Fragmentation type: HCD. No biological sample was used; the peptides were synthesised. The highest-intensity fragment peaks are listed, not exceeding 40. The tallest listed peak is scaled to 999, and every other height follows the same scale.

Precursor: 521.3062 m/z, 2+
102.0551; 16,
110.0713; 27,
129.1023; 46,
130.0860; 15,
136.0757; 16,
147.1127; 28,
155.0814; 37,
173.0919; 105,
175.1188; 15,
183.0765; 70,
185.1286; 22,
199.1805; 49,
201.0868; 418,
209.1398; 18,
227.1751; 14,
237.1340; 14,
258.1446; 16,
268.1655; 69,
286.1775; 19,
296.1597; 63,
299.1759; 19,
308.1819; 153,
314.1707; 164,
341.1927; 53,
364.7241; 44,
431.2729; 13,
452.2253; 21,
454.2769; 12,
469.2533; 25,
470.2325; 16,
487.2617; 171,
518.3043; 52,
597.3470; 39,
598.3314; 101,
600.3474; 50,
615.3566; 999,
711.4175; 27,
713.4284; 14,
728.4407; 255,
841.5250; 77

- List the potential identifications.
  EAILPSRQK 0.99

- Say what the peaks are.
  102.0551 -> a1 | 129.1023 -> y1-H2O | 130.0860 -> y1-NH3 | 147.1127 -> y1 | 173.0919 -> a2 | 183.0765 -> b2-H2O | 185.1286 -> int AI | 199.1805 -> int IL-CO | 201.0868 -> b2 | 227.1751 -> int IL | 258.1446 -> y2-NH3 | 286.1775 -> a3 | 296.1597 -> b3-H2O | 299.1759 -> y5-H2O++ | 308.1819 -> y5++ | 314.1707 -> b3 | 341.1927 -> int PSR | 364.7241 -> y6++ | 431.2729 -> y3 | 454.2769 -> int LPSR | 469.2533 -> int PSRQ | 518.3043 -> y4 | 597.3470 -> y5-H2O | 598.3314 -> y5-NH3 | 615.3566 -> y5 | 711.4175 -> y6-NH3 | 728.4407 -> y6 | 841.5250 -> y7